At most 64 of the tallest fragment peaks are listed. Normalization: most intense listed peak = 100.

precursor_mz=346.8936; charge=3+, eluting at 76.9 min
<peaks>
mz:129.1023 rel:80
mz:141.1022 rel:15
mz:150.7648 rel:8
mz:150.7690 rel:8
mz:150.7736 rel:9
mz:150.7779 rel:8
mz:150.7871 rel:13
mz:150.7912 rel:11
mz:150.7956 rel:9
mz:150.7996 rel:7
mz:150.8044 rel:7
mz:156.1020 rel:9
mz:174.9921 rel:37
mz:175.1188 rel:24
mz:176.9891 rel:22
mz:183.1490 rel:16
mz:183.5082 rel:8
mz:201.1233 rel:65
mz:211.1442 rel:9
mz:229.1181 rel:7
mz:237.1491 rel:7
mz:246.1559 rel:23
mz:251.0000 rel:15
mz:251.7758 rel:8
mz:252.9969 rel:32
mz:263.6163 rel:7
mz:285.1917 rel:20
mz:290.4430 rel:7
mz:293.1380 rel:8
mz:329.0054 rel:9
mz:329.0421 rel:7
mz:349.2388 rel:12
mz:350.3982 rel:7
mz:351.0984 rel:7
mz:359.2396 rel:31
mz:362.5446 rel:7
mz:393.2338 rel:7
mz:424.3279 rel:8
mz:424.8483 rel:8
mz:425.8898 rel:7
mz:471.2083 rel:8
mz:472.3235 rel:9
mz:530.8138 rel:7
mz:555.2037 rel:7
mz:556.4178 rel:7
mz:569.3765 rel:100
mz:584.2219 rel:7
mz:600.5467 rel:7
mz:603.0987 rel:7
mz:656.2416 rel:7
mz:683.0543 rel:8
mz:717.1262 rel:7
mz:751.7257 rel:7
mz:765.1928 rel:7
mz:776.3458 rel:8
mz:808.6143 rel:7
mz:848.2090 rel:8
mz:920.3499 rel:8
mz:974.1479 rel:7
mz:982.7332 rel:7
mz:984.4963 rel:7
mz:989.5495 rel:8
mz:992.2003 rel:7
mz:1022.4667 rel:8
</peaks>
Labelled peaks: {"175.1188": "y1", "246.1559": "y2", "359.2396": "y3", "472.3235": "y4", "569.3765": "y5", "285.1917": "y5²⁺", "349.2388": "y6²⁺", "229.1181": "b2", "201.1233": "a2"}
Call: DLIKPLLAR
Reliability: 99%
Alternatives: none close
Elemental formula: C48H87N13O12
Bonds covered: 7 of 8
Precursor neutral mass: 1037.659 Da
Order not fixed by the main ion series: D1-L2

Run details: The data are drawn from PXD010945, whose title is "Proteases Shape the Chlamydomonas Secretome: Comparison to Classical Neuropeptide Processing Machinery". Organism: Chlamydomonas reinhardtii. Digestion of the proteins employed trypsin. Recorded on Orbitrap Fusion.